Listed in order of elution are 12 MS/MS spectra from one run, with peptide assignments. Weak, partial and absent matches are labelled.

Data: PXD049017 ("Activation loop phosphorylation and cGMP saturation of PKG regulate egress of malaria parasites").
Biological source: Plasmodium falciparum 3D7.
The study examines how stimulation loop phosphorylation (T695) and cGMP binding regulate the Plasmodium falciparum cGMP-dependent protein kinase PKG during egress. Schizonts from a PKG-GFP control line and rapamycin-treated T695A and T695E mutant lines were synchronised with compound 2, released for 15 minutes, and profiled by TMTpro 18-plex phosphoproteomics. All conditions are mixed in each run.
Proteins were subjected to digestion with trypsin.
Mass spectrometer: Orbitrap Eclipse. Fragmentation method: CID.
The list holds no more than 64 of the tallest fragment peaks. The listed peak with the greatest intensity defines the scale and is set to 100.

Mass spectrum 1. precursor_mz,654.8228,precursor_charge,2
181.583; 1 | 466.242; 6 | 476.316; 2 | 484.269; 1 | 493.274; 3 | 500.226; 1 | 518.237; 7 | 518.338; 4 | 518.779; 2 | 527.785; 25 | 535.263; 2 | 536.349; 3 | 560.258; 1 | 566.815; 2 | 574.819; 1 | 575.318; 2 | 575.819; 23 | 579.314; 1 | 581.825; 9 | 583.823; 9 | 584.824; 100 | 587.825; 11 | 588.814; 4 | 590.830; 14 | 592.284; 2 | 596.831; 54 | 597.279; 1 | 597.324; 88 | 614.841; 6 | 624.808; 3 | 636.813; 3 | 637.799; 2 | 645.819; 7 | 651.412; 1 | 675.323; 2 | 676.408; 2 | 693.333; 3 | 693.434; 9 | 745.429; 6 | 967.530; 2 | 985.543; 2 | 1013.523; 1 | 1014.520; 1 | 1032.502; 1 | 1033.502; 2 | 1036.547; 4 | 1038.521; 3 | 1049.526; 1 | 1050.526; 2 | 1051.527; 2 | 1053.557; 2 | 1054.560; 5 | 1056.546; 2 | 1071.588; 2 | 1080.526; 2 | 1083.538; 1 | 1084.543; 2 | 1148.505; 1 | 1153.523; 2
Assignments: 645.819 = parent-H2O++, 745.429 = b5-H2O, 1036.547 = b8-H3PO4, 518.338 = b2, 693.333 = y7-H3PO4, 676.408 = b4, 518.779 = b8-H3PO4++, 967.530 = b7, 535.263 = y5-H3PO4, 592.284 = y6-H3PO4, 484.269 = b7++
Peptide call: [TMTpro]-GRTGSFGS[Phospho]R - low; alternatively [TMTpro]-GRTGS[Phospho]FGSR - very low
The site of the modification is ambiguous.
From protein: Uncharacterized protein (PF3D7_0210900, O96191)
Residues: 107-115
Measured neutral mass: 1307.631 Da

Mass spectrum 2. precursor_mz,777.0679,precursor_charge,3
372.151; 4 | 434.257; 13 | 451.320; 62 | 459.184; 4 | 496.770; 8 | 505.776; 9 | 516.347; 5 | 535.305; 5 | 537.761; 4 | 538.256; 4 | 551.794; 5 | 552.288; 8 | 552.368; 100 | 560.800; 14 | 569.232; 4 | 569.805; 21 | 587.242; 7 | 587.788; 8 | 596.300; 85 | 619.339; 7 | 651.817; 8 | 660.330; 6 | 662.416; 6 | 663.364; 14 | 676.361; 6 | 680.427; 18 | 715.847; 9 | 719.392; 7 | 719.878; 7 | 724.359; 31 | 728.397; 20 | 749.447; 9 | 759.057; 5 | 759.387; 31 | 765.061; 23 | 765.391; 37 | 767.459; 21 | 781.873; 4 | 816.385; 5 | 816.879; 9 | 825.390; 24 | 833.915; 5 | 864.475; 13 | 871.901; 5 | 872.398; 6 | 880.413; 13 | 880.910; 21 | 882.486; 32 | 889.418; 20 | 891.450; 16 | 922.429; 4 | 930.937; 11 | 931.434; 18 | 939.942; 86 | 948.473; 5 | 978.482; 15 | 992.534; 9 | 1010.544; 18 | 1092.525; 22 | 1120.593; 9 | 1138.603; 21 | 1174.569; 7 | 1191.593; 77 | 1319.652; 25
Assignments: 552.368 = y2, 1191.593 = b8, 451.320 = y1, 882.486 = y5, 1319.652 = b9, 1092.525 = b7, 767.459 = y4, 569.805 = y7++, 1138.603 = y7, 680.427 = y3, 1010.544 = y6, 891.450 = b5, 978.482 = b6, 663.364 = b3, 560.800 = y7-H2O++, 434.257 = b1, 864.475 = y5-H2O, 1120.593 = y7-H2O, 992.534 = y6-H2O, 505.776 = y6++, 749.447 = y4-H2O, 496.770 = y6-H2O++, 619.339 = y8++, 719.878 = y10++, 1174.569 = b8-NH3, 662.416 = y3-H2O, 676.361 = y9++, 948.473 = y14++, 833.915 = y12++, 535.305 = b2, 372.151 = internal QQD, 459.184 = internal QQDS
Peptide call: [TMTpro]-ETQNNSNVQQDSQTK[TMTpro] - high
Mods: a TMTpro tag on the N-terminus and a TMTpro tag on K15
Mass error: +0.7 ppm
Measured neutral mass: 2328.182 Da
Residues whose order the peaks leave open: none

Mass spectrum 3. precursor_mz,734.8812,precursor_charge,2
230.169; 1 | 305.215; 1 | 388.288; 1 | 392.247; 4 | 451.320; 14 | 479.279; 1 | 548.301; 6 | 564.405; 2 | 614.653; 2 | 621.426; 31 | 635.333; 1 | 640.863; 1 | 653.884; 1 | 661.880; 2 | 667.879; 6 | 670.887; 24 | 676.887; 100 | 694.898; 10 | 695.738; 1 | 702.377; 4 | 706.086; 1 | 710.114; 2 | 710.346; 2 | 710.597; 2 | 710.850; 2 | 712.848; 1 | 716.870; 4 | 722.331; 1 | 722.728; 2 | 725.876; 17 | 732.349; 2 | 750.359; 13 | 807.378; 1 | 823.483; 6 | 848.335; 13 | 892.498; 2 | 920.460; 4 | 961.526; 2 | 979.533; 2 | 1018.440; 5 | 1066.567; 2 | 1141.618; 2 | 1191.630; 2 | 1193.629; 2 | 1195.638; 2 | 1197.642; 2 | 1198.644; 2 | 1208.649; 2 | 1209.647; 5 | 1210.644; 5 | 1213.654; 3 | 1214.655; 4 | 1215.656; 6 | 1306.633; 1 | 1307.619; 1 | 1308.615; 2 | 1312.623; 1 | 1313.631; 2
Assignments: 621.426 = y3, 725.876 = parent-H2O++, 451.320 = y1, 848.335 = b5, 750.359 = b5-H3PO4, 823.483 = y5, 548.301 = b3-H3PO4, 1018.440 = b7, 392.247 = b1, 920.460 = b7-H3PO4, 564.405 = y2, 979.533 = y7-H3PO4, 635.333 = b4-H3PO4, 479.279 = b2, 807.378 = b6-H3PO4, 305.215 = whole tag
Peptide call: [TMTpro]-SSS[Phospho]SDGIK[TMTpro] - fairly high
Mods: a TMTpro tag on the N-terminus, phosphorylation on S3 and a TMTpro tag on K8
Mass error: +0.8 ppm
From protein: Regulator of chromosome condensation-PP1-interacting protein (PF3D7_0919900, Q8I2V4)
Residues: 972-979
Measured neutral mass: 1467.748 Da
Residues whose order the peaks leave open: S4-D5

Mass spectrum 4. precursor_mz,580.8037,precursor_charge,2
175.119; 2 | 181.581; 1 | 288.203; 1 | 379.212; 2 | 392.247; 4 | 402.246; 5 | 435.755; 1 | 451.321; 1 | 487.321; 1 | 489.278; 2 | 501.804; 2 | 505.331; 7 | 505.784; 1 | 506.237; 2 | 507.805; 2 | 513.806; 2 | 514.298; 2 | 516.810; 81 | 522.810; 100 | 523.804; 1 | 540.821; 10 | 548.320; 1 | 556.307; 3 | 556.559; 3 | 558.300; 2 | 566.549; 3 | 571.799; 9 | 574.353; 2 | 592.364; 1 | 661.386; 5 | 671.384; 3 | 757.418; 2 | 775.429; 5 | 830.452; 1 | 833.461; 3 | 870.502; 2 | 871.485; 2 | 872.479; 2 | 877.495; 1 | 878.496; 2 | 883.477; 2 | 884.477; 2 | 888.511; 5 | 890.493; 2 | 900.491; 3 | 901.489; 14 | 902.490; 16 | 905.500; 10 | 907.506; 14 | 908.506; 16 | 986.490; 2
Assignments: 571.799 = parent-H2O++, 505.331 = b2, 888.511 = b6-H3PO4, 661.386 = b4-H3PO4, 775.429 = b5-H3PO4, 402.246 = y3, 392.247 = b1, 671.384 = y6-H3PO4, 558.300 = y5-H3PO4, 175.119 = y1, 574.353 = b3-H2O, 986.490 = b6, 288.203 = y2, 592.364 = b3, 487.321 = b2-H2O
Peptide call: [TMTpro]-SISS[Phospho]NLR - low; alternatively [TMTpro]-SIS[Phospho]SNLR - very low
The site of the modification is ambiguous.
From protein: diphosphoinositol-pentakisphosphate 1-kinase (PF3D7_1430300, Q8ILG1)
Residues: 2353-2359
Measured neutral mass: 1159.593 Da

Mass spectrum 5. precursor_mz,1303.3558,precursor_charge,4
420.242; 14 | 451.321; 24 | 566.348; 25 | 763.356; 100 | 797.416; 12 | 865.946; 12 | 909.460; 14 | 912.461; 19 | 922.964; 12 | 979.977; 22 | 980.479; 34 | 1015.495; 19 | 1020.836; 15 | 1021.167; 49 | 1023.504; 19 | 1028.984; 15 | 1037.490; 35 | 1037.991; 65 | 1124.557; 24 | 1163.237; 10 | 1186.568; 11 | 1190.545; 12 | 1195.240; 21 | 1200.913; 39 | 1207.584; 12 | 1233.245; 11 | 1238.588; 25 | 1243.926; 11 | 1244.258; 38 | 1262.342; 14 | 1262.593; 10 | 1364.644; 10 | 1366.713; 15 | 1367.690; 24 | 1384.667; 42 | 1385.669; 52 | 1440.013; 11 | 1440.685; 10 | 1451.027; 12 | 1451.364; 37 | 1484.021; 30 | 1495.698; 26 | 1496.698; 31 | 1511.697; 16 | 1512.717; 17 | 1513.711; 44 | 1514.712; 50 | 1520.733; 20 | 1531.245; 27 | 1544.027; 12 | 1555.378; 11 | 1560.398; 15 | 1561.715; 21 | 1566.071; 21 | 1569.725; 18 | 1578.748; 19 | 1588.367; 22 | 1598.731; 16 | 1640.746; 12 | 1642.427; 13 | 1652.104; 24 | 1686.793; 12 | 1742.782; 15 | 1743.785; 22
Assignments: 763.356 = b4, 1037.991 = b13++ M+1, 1385.669 = y9 M+1, 1514.712 = y10 M+1, 1021.167 = b19+++ M+1, 1513.711 = y10, 1384.667 = y9, 1037.490 = b13++, 980.479 = b12++ M+1, 1496.698 = y10-NH3, 1495.698 = y10-H2O, 566.348 = y2, 451.321 = y1, 1367.690 = b16++, 979.977 = b12++, 1743.785 = y12 M+1, 1023.504 = y6, 1366.713 = b7, 1020.836 = b19+++, 1028.984 = b13-NH3++, 1742.782 = y12, 420.242 = b1, 909.460 = y5, 1233.245 = b24+++, 1186.568 = y7
Peptide call: [TMTpro]-DNNDGK[TMTpro]NPEHNDDNNK[TMTpro]PNDNLT[Phospho]NDEPTYNNNDDK[TMTpro] - fairly high
Mods: a TMTpro tag on the N-terminus, a TMTpro tag on K6, a TMTpro tag on K16, phosphorylation on T22 and a TMTpro tag on K34
Mass error: +1.2 ppm
From protein: 26S proteasome regulatory subunit RPN2, putative (PF3D7_1466300, Q8IKH3)
Residues: 380-413
Measured neutral mass: 5209.394 Da
Residues whose order the peaks leave open: N2-D4, G5-N7, P8-D12, N14-K16, P17-D19, N20-T22, N23-D24, P26-T27, N30-D32

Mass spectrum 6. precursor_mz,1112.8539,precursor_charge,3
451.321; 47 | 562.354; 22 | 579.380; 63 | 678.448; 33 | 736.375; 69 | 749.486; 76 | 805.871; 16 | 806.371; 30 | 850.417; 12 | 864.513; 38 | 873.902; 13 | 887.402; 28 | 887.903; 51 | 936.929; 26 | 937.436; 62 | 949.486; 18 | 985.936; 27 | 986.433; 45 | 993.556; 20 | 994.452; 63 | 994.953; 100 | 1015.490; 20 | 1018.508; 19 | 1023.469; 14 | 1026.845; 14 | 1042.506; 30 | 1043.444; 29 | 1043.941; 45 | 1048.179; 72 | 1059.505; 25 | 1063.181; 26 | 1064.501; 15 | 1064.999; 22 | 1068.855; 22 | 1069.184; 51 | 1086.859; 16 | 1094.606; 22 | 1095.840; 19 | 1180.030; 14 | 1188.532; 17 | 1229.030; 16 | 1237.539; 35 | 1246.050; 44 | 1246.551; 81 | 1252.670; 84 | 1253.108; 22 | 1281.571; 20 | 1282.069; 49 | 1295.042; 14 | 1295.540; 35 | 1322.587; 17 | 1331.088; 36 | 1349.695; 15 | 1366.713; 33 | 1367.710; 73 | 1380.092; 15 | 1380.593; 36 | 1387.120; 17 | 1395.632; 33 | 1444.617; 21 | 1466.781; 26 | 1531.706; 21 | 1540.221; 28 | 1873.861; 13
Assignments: 1252.670 = y9, 749.486 = y4, 736.375 = b3, 579.380 = y2, 887.903 = b12-H3PO4++ M+1, 451.321 = y1, 864.513 = y5, 1366.713 = y10, 678.448 = y3, 806.371 = b11-H3PO4++ M+1, 887.402 = b12-H3PO4++, 936.929 = b13-H3PO4++, 1094.606 = y7, 562.354 = y2-NH3, 993.556 = y6, 1018.508 = b6-H2O, 949.486 = b5, 805.871 = b11-H3PO4++, 1349.695 = y10-NH3, 850.417 = b4
Peptide call: [TMTpro]-RC[Carbamidomethyl]DNVSNS[Phospho]NYNYVNGTTEDAVQK[TMTpro] - medium; alternatively [TMTpro]-RC[Carbamidomethyl]DNVS[Phospho]NSNYNYVNGTTEDAVQK[TMTpro] - very low
The site of the modification is ambiguous.
From protein: Glutamate dehydrogenase, putative (PF3D7_0802000, Q8IAM0)
Residues: 809-831
Measured neutral mass: 3335.540 Da

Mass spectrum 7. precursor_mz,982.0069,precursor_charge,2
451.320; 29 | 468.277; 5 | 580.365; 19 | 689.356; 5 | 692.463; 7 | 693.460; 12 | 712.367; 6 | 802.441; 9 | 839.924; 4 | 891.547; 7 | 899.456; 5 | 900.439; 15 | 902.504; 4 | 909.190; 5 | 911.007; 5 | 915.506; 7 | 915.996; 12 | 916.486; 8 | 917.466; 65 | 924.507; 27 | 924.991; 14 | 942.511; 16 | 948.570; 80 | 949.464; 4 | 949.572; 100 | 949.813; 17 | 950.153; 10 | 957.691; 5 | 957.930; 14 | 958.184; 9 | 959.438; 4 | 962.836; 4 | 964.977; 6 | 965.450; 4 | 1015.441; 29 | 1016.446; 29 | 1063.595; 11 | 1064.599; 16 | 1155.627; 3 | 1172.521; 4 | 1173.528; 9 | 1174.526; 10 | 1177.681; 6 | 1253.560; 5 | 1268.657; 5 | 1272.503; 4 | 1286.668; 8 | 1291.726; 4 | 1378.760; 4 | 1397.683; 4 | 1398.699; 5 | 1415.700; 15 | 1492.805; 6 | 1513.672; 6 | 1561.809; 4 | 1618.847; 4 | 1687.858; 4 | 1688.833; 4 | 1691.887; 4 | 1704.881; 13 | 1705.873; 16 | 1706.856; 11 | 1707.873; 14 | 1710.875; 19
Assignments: 948.570 = y6, 917.466 = b6-H3PO4, 1016.446 = b6 M+1, 1015.441 = b6, 451.320 = y1, 580.365 = y2, 1063.595 = y7, 802.441 = b5-H3PO4, 891.547 = y5, 689.356 = b4-H3PO4
Peptide call: [TMTpro]-S[Phospho]NSNIDGPTIEK[TMTpro] - low; alternatively [TMTpro]-SNS[Phospho]NIDGPTIEK[TMTpro] - low
The site of the modification is ambiguous.
From protein: Protein FAM136A (PF3D7_0213700, O96217)
Residues: 110-121
Measured neutral mass: 1961.999 Da

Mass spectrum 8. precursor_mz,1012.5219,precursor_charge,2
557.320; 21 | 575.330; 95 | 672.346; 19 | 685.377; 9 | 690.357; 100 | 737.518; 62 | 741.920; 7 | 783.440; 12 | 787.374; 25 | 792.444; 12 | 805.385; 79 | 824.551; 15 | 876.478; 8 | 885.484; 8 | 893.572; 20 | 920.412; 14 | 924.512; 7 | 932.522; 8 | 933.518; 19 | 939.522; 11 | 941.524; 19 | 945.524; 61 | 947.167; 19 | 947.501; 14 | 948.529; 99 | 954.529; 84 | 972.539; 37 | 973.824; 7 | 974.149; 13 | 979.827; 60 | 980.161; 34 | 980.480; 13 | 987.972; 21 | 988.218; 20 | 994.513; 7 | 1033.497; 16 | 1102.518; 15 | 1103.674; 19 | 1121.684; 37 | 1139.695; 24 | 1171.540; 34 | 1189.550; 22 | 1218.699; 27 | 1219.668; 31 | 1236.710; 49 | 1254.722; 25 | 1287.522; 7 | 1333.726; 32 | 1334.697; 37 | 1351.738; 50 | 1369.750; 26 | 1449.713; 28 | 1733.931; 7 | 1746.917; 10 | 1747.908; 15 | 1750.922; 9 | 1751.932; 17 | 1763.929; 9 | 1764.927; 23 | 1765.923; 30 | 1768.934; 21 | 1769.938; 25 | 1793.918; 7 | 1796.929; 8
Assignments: 690.357 = y5, 575.330 = y4, 805.385 = y6, 737.518 = b1, 1351.738 = b7-H3PO4, 1236.710 = b6-H3PO4, 1334.697 = b6, 1121.684 = b5-H3PO4, 1219.668 = b5, 1449.713 = b7, 787.374 = y6-H2O, 1189.550 = y10-H3PO4, 557.320 = y4-H2O, 893.572 = b3-H3PO4, 672.346 = y5-H2O, 1033.497 = y8, 1102.518 = y9-H3PO4, 824.551 = b2, 920.412 = y7, 783.440 = b9-H3PO4++, 876.478 = b10-H3PO4++, 1287.522 = y10
Peptide call: [TMTpro]-K[TMTpro]SS[Phospho]IDDDLTWR - high
Mods: a TMTpro tag on the N-terminus, a TMTpro tag on K1 and phosphorylation on S3
Mass error: +1.0 ppm
From protein: Eukaryotic translation initiation factor 3 subunit A (PF3D7_1212700, Q8I5S6)
Residues: 1027-1037
Measured neutral mass: 2023.029 Da
Residues whose order the peaks leave open: L8-R11

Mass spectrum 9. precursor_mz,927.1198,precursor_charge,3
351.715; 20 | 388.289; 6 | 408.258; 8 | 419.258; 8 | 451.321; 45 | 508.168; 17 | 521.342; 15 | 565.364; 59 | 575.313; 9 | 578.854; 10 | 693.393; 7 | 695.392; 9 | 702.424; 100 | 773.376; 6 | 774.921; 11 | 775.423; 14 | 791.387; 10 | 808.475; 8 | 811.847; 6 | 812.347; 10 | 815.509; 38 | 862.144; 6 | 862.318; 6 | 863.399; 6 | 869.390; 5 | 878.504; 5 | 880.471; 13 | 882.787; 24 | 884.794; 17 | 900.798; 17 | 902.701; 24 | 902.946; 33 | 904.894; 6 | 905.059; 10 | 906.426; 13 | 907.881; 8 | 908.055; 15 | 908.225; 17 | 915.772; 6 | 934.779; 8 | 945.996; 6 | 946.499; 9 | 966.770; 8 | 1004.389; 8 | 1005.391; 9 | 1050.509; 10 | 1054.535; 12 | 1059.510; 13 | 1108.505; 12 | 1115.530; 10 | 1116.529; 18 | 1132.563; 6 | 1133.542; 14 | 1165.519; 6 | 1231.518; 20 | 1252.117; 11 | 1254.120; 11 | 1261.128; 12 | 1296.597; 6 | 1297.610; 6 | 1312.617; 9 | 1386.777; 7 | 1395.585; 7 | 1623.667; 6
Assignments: 702.424 = y3, 565.364 = y2, 451.321 = y1, 815.509 = y4, 1231.518 = b8, 351.715 = y3++, 508.168 = internal YNDD, 521.342 = y6++, 775.423 = y10++ M+1, 1133.542 = b8-H3PO4, 774.921 = y10++, 791.387 = b5-H3PO4, 578.854 = y7++, 946.499 = y13++ M+1, 1005.391 = b6 M+1, 575.313 = b3-H3PO4, 419.258 = b1, 1004.389 = b6, 408.258 = y4++, 693.393 = y9++, 945.996 = y13++, 1297.610 = b9-H3PO4 M+1, 1296.597 = b9-H3PO4, 1623.667 = b11
Peptide call: [TMTpro]-NSS[Phospho]TDDNIYNDDILIHNK[TMTpro] - low; alternatively [TMTpro]-NS[Phospho]STDDNIYNDDILIHNK[TMTpro] - very low; alternatively [TMTpro]-NSST[Phospho]DDNIYNDDILIHNK[TMTpro] - very low
The site of the modification is ambiguous.
From protein: DnaJ protein, putative (PF3D7_1411300, Q8ILY2)
Residues: 211-228
Measured neutral mass: 2778.338 Da

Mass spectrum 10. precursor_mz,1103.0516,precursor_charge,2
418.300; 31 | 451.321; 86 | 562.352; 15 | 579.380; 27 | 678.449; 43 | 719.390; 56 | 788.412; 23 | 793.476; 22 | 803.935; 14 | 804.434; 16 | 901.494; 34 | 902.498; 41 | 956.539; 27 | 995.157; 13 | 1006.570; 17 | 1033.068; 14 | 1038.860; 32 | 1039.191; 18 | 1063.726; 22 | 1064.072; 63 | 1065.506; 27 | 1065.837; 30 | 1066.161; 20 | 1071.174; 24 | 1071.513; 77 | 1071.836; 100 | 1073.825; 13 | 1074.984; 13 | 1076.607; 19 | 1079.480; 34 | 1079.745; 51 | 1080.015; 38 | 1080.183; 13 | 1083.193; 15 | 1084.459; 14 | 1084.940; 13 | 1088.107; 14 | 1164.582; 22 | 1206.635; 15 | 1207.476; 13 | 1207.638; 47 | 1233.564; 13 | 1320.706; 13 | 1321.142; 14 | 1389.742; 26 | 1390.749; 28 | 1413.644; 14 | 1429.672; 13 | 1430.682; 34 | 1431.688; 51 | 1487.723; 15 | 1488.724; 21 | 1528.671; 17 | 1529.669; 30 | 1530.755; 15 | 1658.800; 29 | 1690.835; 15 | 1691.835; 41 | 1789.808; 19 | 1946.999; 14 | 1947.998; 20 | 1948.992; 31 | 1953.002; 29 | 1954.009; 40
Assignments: 451.321 = y1, 719.390 = b4, 678.449 = y3, 901.494 = b6-H3PO4, 418.300 = b1, 579.380 = y2, 956.539 = y5, 788.412 = b5-H3PO4, 793.476 = y4, 1206.635 = y7, 562.352 = y2-NH3, 1429.672 = b10-H3PO4
Peptide call: [TMTpro]-IGEDS[Phospho]ISYYDVQK[TMTpro] - fairly high
Mods: a TMTpro tag on the N-terminus, phosphorylation on S5 and a TMTpro tag on K13
Mass error: -0.6 ppm
From protein: Uncharacterized protein (PF3D7_0813000, A0A5K1K7Z9)
Residues: 65-77
Measured neutral mass: 2204.089 Da
Residues whose order the peaks leave open: G2-D4, S5-I6, S7-Y8

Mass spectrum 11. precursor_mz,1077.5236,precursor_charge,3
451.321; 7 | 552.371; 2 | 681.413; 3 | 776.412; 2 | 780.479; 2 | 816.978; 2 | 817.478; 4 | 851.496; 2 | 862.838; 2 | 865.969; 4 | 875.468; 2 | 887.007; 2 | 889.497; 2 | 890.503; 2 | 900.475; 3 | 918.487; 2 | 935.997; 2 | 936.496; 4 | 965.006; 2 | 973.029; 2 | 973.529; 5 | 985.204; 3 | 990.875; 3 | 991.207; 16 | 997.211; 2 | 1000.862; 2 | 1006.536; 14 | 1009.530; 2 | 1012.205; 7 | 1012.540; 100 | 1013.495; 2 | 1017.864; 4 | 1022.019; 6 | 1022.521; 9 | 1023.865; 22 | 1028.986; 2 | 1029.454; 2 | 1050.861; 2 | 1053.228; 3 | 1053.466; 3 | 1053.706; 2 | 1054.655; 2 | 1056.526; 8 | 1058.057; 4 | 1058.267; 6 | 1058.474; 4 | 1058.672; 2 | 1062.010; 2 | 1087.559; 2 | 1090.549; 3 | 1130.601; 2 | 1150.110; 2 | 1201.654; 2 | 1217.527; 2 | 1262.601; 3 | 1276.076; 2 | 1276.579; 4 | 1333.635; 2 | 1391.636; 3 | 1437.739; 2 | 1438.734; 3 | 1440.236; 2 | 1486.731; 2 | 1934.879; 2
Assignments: 1022.521 = b13-H3PO4++ M+1, 451.321 = y1, 1022.019 = b13-H3PO4++, 936.496 = b11-H3PO4++ M+1, 817.478 = b9-H3PO4++ M+1, 865.969 = b9++, 1090.549 = y6, 900.475 = b10-H3PO4++, 1262.601 = y8, 776.412 = b4, 816.978 = b9-H3PO4++, 875.468 = y4, 935.997 = b11-H3PO4++, 1062.010 = b13-H2O++, 1087.559 = b7-H3PO4, 1333.635 = y9, 890.503 = b5 M+1, 889.497 = b5, 1013.495 = b12++
Peptide call: [TMTpro]-NVEELES[Phospho]LK[TMTpro]S[Phospho]AGDTNNM[Oxidation]YK[TMTpro] - fairly high
Mods: a TMTpro tag on the N-terminus, phosphorylation on S7, a TMTpro tag on K9, phosphorylation on S10, oxidation on M17 and a TMTpro tag on K19
Mass error: +1.6 ppm
From protein: V-type proton ATPase subunit a, putative (PF3D7_0806800, Q8IAQ8)
Residues: 247-265
Measured neutral mass: 3229.549 Da
Residues whose order the peaks leave open: N1-E4, E6-K9, T14-N15, N16-Y18

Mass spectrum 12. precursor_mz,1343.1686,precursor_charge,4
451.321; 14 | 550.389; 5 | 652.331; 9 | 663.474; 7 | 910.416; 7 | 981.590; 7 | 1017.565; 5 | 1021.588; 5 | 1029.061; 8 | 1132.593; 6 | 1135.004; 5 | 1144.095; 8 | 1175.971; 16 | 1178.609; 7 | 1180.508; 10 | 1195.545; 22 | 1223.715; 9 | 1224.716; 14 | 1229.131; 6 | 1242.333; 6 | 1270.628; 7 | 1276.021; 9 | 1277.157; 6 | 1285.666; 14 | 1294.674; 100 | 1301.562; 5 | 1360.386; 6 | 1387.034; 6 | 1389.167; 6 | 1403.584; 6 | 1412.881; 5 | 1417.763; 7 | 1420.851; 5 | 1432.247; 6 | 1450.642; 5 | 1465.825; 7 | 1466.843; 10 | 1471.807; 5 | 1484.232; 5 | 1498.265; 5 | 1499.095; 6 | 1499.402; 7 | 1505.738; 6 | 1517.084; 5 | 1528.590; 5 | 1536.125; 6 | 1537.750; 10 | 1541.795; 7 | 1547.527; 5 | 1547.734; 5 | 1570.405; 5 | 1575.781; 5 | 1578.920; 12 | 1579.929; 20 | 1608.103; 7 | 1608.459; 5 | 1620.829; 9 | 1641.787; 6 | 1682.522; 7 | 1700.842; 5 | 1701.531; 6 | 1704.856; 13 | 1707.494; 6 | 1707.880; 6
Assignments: 1195.545 = b8, 451.321 = y1, 652.331 = b3, 910.416 = b5, 663.474 = y3, 1132.593 = y17++, 1432.247 = y22++, 1017.565 = y15++, 550.389 = y2, 1021.588 = y6
Peptide call: [TMTpro]-TMDEEIGDQGS[Phospho]VAEK[TMTpro]VEEEELVTEEVIEREGSINEDIVK[TMTpro] - medium; alternatively [TMTpro]-TMDEEIGDQGSVAEK[TMTpro]VEEEELVTEEVIEREGS[Phospho]INEDIVK[TMTpro] - very low; alternatively [TMTpro]-TMDEEIGDQGSVAEK[TMTpro]VEEEELVT[Phospho]EEVIEREGSINEDIVK[TMTpro] - very low
The site of the modification is ambiguous.
From protein: Antigen 332, DBL-like protein (PF3D7_1149000, Q8IHN4)
Residues: 1348-1386
Measured neutral mass: 5368.645 Da